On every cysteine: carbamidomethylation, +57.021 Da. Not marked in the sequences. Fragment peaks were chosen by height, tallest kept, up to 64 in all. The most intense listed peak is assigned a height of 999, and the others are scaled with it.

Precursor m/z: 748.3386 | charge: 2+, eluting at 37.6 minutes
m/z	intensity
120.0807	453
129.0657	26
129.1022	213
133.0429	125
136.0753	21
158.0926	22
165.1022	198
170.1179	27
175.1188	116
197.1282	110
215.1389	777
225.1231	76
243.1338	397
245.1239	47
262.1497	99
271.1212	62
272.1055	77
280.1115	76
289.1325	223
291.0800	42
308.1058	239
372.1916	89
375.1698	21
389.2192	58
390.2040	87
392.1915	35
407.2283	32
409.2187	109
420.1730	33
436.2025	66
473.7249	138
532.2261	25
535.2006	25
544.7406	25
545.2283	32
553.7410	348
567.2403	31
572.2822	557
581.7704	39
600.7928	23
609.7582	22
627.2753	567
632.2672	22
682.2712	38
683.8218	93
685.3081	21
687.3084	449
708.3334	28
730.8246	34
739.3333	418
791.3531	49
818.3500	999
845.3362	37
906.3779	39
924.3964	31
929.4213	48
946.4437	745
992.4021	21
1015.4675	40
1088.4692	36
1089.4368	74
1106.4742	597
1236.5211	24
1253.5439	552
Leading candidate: EIFCKMDYFSR (0.99)
Mods: only the fixed ones
Formula: C67H98N16O19S2
Calculated mass: 1494.6636 Da
Precursor mass error: -0.6 ppm
Matched intensity: 88%
Observed mass: 1494.663 Da
Fragment assignments: [(120.08, "imm F"), (133.04, "imm C(cam)"), (136.08, "imm Y"), (158.09, "y1-NH3"), (175.12, "y1"), (215.14, "a2"), (225.12, "b2-H2O"), (243.13, "b2"), (245.12, "y2-NH3"), (262.15, "y2"), (280.11, "int(FC-CO)"), (289.13, "int(CK)"), (308.11, "int(FC)"), (372.19, "b3-H2O"), (375.17, "int(KMD)"), (390.20, "b3"), (392.19, "y3-NH3"), (409.22, "y3"), (420.17, "int(CKM)"), (436.20, "int(FCK)"), (473.72, "y7 2+"), (532.23, "b4-H2O"), (535.20, "int(CKMD)"), (544.74, "y8-H2O 2+"), (545.23, "y8-NH3 2+"), (553.74, "y8 2+"), (567.24, "int(FCKM)"), (572.28, "y4"), (627.28, "y9 2+"), (683.82, "y10 2+"), (687.31, "y5"), (739.33, "parent-H2O 2+"), (791.35, "b6-H2O"), (818.35, "y6"), (906.38, "b7-H2O"), (924.40, "b7"), (929.42, "y7-NH3"), (946.44, "y7"), (1088.47, "y8-H2O"), (1106.47, "y8"), (1236.52, "y9-NH3"), (1253.54, "y9")]

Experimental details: The sample: run type: standard. The fragmentation method was HCD. Source: synthetic peptides.